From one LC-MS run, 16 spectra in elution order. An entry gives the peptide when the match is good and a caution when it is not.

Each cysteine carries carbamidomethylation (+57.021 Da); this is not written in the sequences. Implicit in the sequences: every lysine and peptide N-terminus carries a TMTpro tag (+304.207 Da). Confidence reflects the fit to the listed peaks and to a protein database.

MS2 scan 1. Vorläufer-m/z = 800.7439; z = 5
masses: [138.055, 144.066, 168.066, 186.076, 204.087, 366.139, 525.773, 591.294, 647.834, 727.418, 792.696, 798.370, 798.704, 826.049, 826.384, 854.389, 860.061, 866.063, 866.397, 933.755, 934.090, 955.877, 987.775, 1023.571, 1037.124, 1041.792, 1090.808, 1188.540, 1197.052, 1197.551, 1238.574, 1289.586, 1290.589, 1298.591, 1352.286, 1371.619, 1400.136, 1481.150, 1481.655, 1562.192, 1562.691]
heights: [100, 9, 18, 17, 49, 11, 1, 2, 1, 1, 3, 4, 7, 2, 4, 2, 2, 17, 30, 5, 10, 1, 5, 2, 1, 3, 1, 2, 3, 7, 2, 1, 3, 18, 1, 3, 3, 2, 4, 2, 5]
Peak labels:
  138.055 oxonium HexNAc fragment
  144.066 oxonium HexNAc fragment
  168.066 oxonium HexNAc-2H2O
  186.076 oxonium HexNAc-H2O
  204.087 oxonium HexNAc
  366.139 oxonium HexHexNAc
  525.773 b6(2+)
  591.294 b7(2+)
  647.834 b8(2+)
  727.418 b3
  798.370 Y0(3+)
  798.704 Y0(3+) M+1
  826.384 b11-18(2+)
  866.063 Y1(3+)
  866.397 Y1(3+) M+1
  933.755 Y2(3+)
  934.090 Y2(3+) M+1
  987.775 Y3(3+)
  1041.792 Y4(3+)
  1197.052 Y0(2+)
  1197.551 Y0(2+) M+1
  1298.591 Y1(2+)
  1371.619 Y1+Fuc(2+)
  1400.136 Y2(2+)
  1481.150 Y3(2+)
  1481.655 Y3(2+) M+1
  1562.192 Y4(2+)
  1562.691 Y4(2+) M+1
Peptide: RHEEGHMLN[Glycan:HexNAc4Hex4Fuc1]CTCFGQGR
Confidence in the match: strong
Other possibilities: n/a

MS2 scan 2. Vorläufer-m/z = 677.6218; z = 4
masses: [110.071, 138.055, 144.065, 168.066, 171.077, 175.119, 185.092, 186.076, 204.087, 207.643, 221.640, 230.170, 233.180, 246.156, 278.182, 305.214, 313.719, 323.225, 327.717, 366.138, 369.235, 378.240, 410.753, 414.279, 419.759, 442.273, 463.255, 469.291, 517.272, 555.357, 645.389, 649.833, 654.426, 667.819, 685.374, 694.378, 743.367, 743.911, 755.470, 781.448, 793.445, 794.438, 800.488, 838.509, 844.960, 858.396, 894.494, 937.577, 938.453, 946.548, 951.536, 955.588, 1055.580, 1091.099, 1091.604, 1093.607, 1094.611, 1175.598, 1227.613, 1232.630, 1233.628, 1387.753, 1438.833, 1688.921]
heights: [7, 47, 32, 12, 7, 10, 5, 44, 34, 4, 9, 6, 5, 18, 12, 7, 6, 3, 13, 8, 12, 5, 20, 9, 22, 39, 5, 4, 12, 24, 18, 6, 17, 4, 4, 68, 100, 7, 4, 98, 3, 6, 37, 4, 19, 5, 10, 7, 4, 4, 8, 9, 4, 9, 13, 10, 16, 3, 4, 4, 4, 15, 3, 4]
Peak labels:
  110.071 H immonium
  138.055 oxonium HexNAc fragment
  144.065 oxonium HexNAc fragment
  168.066 oxonium HexNAc-2H2O
  175.119 y1
  186.076 oxonium HexNAc-H2O
  204.087 oxonium HexNAc
  221.640 b1(2+)
  246.156 y2
  278.182 b2(2+)
  305.214 whole tag
  327.717 b3(2+)
  366.138 oxonium HexHexNAc
  369.235 b4-18(2+)
  378.240 b4(2+)
  414.279 a1
  419.759 b5-18(2+)
  442.273 b1
  463.255 y10(3+)
  469.291 b6-18(2+)
  517.272 y5
  555.357 b2
  645.389 internal-PKD
  654.426 b3
  685.374 y10-18(2+)
  694.378 y10(2+)
  743.367 y7
  743.911 y11(2+)
  755.470 b4
  781.448 Y0(3+)
  794.438 y12(2+)
  800.488 b9(2+)
  838.509 b5-18
  844.960 y13(2+)
  858.396 y8
  894.494 y14(2+)
  937.577 b6-18
  955.588 b6
  1387.753 y10
  1688.921 y13
Peptide: HLVTTVPKDPEAAEAR and O-linked sugar of composition HexNAc1Hex1 (+365.132 Da), position not fixed by the fragments
Confidence in the match: strong
Other possibilities: n/a

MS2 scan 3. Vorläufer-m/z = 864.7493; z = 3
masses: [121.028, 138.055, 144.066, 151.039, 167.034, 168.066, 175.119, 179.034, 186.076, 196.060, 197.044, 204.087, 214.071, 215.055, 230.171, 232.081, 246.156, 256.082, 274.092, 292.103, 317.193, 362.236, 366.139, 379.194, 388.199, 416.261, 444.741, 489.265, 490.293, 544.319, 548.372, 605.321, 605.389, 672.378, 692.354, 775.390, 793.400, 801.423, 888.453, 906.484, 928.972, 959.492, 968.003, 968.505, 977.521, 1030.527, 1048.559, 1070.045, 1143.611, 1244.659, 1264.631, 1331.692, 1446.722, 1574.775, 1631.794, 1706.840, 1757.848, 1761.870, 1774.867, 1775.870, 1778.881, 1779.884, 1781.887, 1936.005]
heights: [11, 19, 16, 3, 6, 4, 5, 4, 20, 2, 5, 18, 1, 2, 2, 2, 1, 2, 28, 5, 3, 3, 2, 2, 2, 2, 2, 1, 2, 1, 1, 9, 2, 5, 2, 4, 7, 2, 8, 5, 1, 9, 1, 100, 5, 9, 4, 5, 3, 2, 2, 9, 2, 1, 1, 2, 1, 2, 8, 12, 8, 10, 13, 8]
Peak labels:
  138.055 oxonium HexNAc fragment
  144.066 oxonium HexNAc fragment
  168.066 oxonium HexNAc-2H2O
  175.119 y1
  186.076 oxonium HexNAc-H2O
  204.087 oxonium HexNAc
  246.156 y2
  274.092 oxonium NeuAc-H2O
  292.103 oxonium NeuAc
  317.193 y3
  362.236 b1
  366.139 oxonium HexHexNAc
  416.261 y4
  490.293 b2
  544.319 y5
  605.321 b3
  672.378 y6
  692.354 b4
  775.390 b5-18
  793.400 b5
  801.423 y7
  888.453 y8
  906.484 b6
  959.492 y9
  968.505 Y0(2+)
  977.521 b7
  1030.527 y10
  1048.559 b8
  1070.045 Y1(2+)
  1143.611 y11
  1244.659 y12
  1264.631 b10
  1331.692 y13
  1446.722 y14
  1574.775 y15
  1936.005 Y0
Peptide: GQDSTIAASEQQVAAR, carrying O-linked sugar of composition HexNAc1Hex1NeuAc1 (+656.228 Da) at an undetermined site
Confidence in the match: strong
Other possibilities: n/a

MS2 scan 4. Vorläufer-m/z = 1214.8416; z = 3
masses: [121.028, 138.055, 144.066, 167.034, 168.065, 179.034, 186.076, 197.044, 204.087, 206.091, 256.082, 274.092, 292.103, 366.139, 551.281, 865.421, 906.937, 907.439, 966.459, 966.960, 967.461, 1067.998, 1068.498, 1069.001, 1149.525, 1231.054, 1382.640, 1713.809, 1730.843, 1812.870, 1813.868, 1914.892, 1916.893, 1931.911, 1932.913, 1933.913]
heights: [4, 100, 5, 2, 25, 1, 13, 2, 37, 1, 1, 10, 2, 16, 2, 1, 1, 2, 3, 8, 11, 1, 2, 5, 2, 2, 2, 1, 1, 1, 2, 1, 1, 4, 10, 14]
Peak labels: none
Peptide: unidentified

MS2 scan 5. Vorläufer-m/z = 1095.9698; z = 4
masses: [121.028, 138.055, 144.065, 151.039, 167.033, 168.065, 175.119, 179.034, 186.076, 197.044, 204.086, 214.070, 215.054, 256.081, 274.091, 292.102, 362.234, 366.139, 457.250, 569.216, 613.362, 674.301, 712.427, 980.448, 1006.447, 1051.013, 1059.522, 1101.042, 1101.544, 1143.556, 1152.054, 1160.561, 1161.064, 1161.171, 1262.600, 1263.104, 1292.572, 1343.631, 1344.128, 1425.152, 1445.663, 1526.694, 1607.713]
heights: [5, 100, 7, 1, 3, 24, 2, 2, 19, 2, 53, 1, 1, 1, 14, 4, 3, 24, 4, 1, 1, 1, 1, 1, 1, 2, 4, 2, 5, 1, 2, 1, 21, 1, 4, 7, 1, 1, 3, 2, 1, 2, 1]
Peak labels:
  138.055 oxonium HexNAc fragment
  144.065 oxonium HexNAc fragment
  168.065 oxonium HexNAc-2H2O
  175.119 y1
  186.076 oxonium HexNAc-H2O
  204.086 oxonium HexNAc
  274.091 oxonium NeuAc-H2O
  292.102 oxonium NeuAc
  362.234 b1
  366.139 oxonium HexHexNAc
  457.250 y4
  613.362 b4
  674.301 y6
  712.427 b5
  1006.447 y9
  1059.522 Y0(2+)
  1161.064 Y1(2+)
  1262.600 Y2(2+)
  1263.104 Y2(2+) M+1
  1292.572 y12
  1343.631 Y3(2+)
  1344.128 Y3(2+) M+1
Peptide: GPPGVNGTQGFQGCPGQR with an N-glycan of about 2263 Da, composition not settled
Confidence in the match: strong
Other possibilities: n/a

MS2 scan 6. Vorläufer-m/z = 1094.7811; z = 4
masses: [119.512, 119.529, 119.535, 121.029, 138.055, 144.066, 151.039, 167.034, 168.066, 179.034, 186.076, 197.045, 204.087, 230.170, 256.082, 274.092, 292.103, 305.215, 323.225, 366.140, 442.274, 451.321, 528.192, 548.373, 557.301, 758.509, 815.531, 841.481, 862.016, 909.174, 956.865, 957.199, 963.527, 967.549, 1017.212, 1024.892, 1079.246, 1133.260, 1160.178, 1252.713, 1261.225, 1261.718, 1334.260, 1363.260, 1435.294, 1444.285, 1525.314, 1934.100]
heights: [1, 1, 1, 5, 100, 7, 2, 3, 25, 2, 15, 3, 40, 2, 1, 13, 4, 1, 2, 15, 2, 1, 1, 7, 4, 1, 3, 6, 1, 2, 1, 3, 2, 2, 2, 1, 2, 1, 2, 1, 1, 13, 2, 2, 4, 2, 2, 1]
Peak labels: none
Peptide: no confident match

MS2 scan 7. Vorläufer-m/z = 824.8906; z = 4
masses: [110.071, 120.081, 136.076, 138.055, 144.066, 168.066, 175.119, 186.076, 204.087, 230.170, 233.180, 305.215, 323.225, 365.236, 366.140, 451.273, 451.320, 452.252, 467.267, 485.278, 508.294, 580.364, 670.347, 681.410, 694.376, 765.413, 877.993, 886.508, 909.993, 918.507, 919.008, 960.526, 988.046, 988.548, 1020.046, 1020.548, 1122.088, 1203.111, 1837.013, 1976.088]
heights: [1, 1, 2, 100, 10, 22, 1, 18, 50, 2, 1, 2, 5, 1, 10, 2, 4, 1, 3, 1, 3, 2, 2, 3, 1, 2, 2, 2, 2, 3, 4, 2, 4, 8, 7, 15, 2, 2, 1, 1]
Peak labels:
  136.076 Y immonium
  138.055 oxonium HexNAc fragment
  144.066 oxonium HexNAc fragment
  168.066 oxonium HexNAc-2H2O
  186.076 oxonium HexNAc-H2O
  204.087 oxonium HexNAc
  305.215 whole tag
  366.140 oxonium HexHexNAc
  451.320 y1
  452.252 b1
  580.364 y2
  681.410 y3
  694.376 b3
  765.413 b4
  918.507 Y0(2+)
  919.008 Y0(2+) M+1
  1020.046 Y1(2+)
  1020.548 Y1(2+) M+1
Peptide: M[Oxidation]LEAYN[Glycan:HexNAc4Hex4]LTEK
Confidence in the match: strong
Other possibilities: n/a

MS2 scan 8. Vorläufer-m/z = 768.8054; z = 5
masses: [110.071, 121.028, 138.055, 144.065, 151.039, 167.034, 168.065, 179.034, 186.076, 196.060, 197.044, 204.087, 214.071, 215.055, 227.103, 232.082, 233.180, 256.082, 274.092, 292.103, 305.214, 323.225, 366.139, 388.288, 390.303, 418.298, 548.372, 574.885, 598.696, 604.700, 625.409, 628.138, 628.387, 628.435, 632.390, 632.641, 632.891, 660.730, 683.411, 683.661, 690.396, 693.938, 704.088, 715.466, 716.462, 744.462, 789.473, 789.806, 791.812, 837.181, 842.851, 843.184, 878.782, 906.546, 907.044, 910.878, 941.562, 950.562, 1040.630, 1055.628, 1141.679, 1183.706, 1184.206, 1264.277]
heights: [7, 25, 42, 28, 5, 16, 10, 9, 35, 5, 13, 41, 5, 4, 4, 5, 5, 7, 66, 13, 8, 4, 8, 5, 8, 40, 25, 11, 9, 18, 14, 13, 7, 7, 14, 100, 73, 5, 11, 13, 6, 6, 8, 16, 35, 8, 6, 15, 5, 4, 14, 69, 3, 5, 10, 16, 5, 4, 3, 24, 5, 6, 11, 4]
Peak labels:
  110.071 H immonium
  138.055 oxonium HexNAc fragment
  144.065 oxonium HexNAc fragment
  168.065 oxonium HexNAc-2H2O
  186.076 oxonium HexNAc-H2O
  204.087 oxonium HexNAc
  227.103 internal-PE
  274.092 oxonium NeuAc-H2O
  292.103 oxonium NeuAc
  305.214 whole tag
  366.139 oxonium HexHexNAc
  390.303 a1
  418.298 b1
  548.372 y2
  574.885 y5(2+)
  604.700 b11(3+)
  625.409 y6(2+)
  628.435 b3
  632.641 Y0(4+)
  632.891 Y0(4+) M+1
  660.730 b13(3+)
  683.411 Y1(4+)
  683.661 Y1(4+) M+1
  690.396 b10(2+)
  693.938 y7(2+)
  704.088 y14(3+)
  715.466 b4
  716.462 y4
  744.462 y8(2+)
  843.184 Y0(3+)
  906.546 b11(2+)
  907.044 y11(2+)
  910.878 Y1(3+)
  941.562 b6
  950.562 y12(2+)
  1040.630 b7
  1055.628 y14(2+)
  1141.679 b8
  1264.277 Y0(2+)
Peptide: IPLSPEVTHTKPAPK with O-linked sugar of composition HexNAc2Hex2NeuAc2 (+1312.455 Da) (unlocalised)
Confidence in the match: strong
Other possibilities: n/a

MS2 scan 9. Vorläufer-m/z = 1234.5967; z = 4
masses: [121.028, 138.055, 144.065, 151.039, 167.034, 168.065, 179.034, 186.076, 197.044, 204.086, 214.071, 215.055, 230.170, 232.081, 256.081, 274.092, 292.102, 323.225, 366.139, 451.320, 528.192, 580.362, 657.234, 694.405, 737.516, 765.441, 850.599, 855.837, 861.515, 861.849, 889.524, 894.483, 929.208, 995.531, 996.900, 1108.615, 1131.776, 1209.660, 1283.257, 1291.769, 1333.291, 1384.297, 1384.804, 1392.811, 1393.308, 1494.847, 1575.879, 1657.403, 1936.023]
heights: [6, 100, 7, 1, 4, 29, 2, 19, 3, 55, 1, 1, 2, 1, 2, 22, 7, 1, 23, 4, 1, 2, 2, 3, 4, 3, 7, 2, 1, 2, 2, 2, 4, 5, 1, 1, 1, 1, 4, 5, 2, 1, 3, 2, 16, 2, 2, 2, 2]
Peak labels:
  138.055 oxonium HexNAc fragment
  144.065 oxonium HexNAc fragment
  168.065 oxonium HexNAc-2H2O
  186.076 oxonium HexNAc-H2O
  204.086 oxonium HexNAc
  366.139 oxonium HexHexNAc
  451.320 y1
  528.192 oxonium Hex2HexNAc
  580.362 y2
  694.405 y3
  737.516 b1
  765.441 y4
  850.599 b2
  861.515 Y0(3+)
  861.849 Y0(3+) M+1
  894.483 y5
  929.208 Y1(3+)
  995.531 y6
  996.900 Y2(3+)
  1108.615 y7
  1131.776 b5
  1209.660 y8
  1291.769 Y0(2+)
  1393.308 Y1(2+)
  1494.847 Y2(2+)
  1575.879 Y3(2+)
Peptide: KIPAINQTITEANEK, glycosylated (about 2353 Da of glycan, composition uncertain)
Confidence in the match: strong
Other possibilities: n/a

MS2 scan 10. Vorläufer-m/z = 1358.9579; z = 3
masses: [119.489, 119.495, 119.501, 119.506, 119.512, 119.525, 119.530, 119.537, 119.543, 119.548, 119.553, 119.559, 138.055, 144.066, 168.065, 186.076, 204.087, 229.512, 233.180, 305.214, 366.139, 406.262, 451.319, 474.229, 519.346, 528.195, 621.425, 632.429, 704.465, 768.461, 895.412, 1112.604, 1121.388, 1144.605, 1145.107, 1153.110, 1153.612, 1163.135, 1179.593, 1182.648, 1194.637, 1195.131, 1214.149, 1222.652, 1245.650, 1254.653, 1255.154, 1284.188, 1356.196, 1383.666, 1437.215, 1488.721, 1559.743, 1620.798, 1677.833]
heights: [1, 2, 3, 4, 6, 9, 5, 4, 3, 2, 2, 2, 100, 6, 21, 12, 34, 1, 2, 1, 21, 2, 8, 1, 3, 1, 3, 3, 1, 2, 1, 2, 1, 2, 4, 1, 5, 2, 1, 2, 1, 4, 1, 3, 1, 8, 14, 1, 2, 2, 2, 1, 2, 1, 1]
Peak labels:
  138.055 oxonium HexNAc fragment
  144.066 oxonium HexNAc fragment
  168.065 oxonium HexNAc-2H2O
  186.076 oxonium HexNAc-H2O
  204.087 oxonium HexNAc
  305.214 whole tag
  366.139 oxonium HexHexNAc
  406.262 b1
  451.319 y1
  519.346 b2
  528.195 oxonium Hex2HexNAc
  621.425 y3
  632.429 b3
  704.465 y4-64
  768.461 y4
  1153.110 Y0(2+)
  1179.593 b8
  1254.653 Y1(2+)
  1255.154 Y1(2+) M+1
  1356.196 Y2(2+)
  1383.666 y9-18
  1437.215 Y3(2+)
  1488.721 y10
  1559.743 y11
  1620.798 b12-64
  1677.833 b13-64
Peptide: TLLNASCDNMLM[Oxidation]GIK, glycosylated (about 1769 Da of glycan, composition uncertain), taking the precursor as the M+1 isotope peak
Confidence in the match: strong
Other possibilities: n/a

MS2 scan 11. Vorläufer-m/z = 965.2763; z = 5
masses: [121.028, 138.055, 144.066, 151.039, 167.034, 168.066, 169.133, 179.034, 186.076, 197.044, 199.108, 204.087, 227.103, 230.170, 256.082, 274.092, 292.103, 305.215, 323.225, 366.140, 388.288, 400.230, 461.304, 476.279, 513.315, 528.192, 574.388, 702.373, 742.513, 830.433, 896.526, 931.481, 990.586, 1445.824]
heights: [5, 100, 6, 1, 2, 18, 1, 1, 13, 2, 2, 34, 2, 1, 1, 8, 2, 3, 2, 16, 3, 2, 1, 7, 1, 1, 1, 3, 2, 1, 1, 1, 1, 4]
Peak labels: none
Peptide: unknown

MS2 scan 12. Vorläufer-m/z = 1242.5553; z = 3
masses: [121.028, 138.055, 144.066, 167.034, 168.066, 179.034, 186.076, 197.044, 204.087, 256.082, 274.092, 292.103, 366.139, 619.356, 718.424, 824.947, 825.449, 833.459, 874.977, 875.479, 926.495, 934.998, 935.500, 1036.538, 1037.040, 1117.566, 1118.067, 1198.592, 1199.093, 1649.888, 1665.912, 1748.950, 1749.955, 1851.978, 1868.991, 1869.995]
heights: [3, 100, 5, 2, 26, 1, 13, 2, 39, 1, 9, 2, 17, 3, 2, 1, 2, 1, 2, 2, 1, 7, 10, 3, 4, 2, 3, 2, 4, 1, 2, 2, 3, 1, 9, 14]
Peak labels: none
Peptide: no reliable match

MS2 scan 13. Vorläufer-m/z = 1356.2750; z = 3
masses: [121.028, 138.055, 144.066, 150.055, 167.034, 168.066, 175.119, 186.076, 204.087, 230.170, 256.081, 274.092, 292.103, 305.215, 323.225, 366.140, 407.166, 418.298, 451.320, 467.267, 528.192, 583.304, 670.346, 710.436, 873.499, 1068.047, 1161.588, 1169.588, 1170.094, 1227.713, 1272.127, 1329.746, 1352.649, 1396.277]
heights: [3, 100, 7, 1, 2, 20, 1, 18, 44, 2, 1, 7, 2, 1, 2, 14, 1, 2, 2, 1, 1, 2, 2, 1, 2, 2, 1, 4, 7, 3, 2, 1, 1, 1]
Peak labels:
  138.055 oxonium HexNAc fragment
  144.066 oxonium HexNAc fragment
  168.066 oxonium HexNAc-2H2O
  186.076 oxonium HexNAc-H2O
  204.087 oxonium HexNAc
  305.215 whole tag
  366.140 oxonium HexHexNAc
  451.320 y1
  528.192 oxonium Hex2HexNAc
  583.304 b2
  710.436 y4
  873.499 y5
  1068.047 Y0(2+)
  1169.588 Y1(2+)
  1170.094 Y1(2+) M+1
Peptide: YDFNSSMLYSTAK, glycosylated (about 1931 Da of glycan, composition uncertain), taking the precursor as the M+1 isotope peak
Confidence in the match: strong
Other possibilities: n/a

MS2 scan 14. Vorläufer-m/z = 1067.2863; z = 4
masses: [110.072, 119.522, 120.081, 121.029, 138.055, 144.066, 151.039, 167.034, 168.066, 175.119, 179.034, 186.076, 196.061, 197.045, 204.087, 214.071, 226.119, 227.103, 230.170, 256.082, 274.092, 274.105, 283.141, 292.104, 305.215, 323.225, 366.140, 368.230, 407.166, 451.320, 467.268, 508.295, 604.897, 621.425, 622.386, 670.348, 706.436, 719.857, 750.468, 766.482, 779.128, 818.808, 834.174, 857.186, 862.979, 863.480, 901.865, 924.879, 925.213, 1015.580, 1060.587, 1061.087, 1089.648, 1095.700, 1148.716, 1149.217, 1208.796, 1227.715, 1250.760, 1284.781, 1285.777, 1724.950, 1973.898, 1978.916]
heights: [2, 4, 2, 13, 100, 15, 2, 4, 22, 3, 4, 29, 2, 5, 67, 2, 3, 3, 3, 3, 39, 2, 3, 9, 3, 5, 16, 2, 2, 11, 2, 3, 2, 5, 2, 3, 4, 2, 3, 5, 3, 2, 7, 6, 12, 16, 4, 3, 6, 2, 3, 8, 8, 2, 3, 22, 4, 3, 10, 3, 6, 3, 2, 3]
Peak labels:
  138.055 oxonium HexNAc fragment
  144.066 oxonium HexNAc fragment
  168.066 oxonium HexNAc-2H2O
  186.076 oxonium HexNAc-H2O
  204.087 oxonium HexNAc
  227.103 internal-PE
  274.092 oxonium NeuAc-H2O
  292.104 oxonium NeuAc
  305.215 whole tag
  366.140 oxonium HexHexNAc
  451.320 y1
  604.897 b6(2+)
  621.425 y3
  750.468 y4
  766.482 Y0(3+)
  834.174 Y1(3+)
  1089.648 y7
  1095.700 b5
  1149.217 Y0(2+)
  1208.796 b6
  1250.760 Y1(2+)
  1284.781 y9-17
Peptide: KSATVIPEIEGIK with O-linked sugar of composition HexNAc3Hex3NeuAc3 (+1968.683 Da) (unlocalised)
Confidence in the match: strong
Other possibilities: n/a

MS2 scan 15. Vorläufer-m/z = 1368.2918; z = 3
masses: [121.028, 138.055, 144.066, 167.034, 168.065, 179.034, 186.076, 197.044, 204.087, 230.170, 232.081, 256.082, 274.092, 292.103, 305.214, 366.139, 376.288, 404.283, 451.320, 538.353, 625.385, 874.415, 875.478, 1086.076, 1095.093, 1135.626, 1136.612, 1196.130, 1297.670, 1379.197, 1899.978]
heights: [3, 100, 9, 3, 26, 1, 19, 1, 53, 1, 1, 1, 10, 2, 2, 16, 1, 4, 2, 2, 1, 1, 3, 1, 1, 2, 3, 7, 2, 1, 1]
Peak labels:
  138.055 oxonium HexNAc fragment
  144.066 oxonium HexNAc fragment
  168.065 oxonium HexNAc-2H2O
  186.076 oxonium HexNAc-H2O
  204.087 oxonium HexNAc
  274.092 oxonium NeuAc-H2O
  292.103 oxonium NeuAc
  305.214 whole tag
  366.139 oxonium HexHexNAc
  451.320 y1
  538.353 y2
  625.385 y3
  875.478 y5
  1135.626 y7
  1196.130 Y1(2+)
  1297.670 Y2(2+)
Peptide: N[Glycan:HexNAc4Hex5NeuAc1]ETYQLFLSYSSK isolated at M+1
Confidence in the match: strong
Other possibilities: n/a

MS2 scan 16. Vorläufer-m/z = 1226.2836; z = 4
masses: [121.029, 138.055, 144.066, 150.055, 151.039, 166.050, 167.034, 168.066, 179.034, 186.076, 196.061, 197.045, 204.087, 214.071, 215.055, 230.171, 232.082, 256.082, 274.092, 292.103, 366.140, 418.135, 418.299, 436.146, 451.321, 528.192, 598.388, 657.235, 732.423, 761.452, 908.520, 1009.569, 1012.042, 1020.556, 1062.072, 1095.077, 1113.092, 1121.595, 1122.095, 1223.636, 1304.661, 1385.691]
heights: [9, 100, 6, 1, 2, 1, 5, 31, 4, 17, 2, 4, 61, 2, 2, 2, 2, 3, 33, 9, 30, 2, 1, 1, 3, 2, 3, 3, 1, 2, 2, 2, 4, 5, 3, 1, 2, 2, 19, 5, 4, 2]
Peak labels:
  138.055 oxonium HexNAc fragment
  144.066 oxonium HexNAc fragment
  168.066 oxonium HexNAc-2H2O
  186.076 oxonium HexNAc-H2O
  204.087 oxonium HexNAc
  274.092 oxonium NeuAc-H2O
  292.103 oxonium NeuAc
  366.140 oxonium HexHexNAc
  418.299 b1
  451.321 y1
  528.192 oxonium Hex2HexNAc
  598.388 y2
  657.235 oxonium HexHexNAcNeuAc
  732.423 b4
  761.452 y3
  908.520 y4
  1009.569 y5
  1020.556 Y0(2+)
  1122.095 Y1(2+)
  1223.636 Y2(2+)
  1304.661 Y3(2+)
  1385.691 Y4(2+)
Peptide: LNAENN[Glycan:HexNAc5Hex6NeuAc3]ATFYFK isolated at M+1
Confidence in the match: strong
Other possibilities: n/a

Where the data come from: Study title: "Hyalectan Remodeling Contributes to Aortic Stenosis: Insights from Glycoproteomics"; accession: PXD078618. The specimen is from Homo sapiens. The sample: material: aortic valve leaflet; extract: guanidine HCl extract, glycopeptide enriched (HILIC-Z); multiplexed groups: control valve, noncalcified and calcified regions of diseased valve, pooled reference. Protease for the digest: trypsin. MS/MS on Orbitrap Ascend, fragmentation by HCD.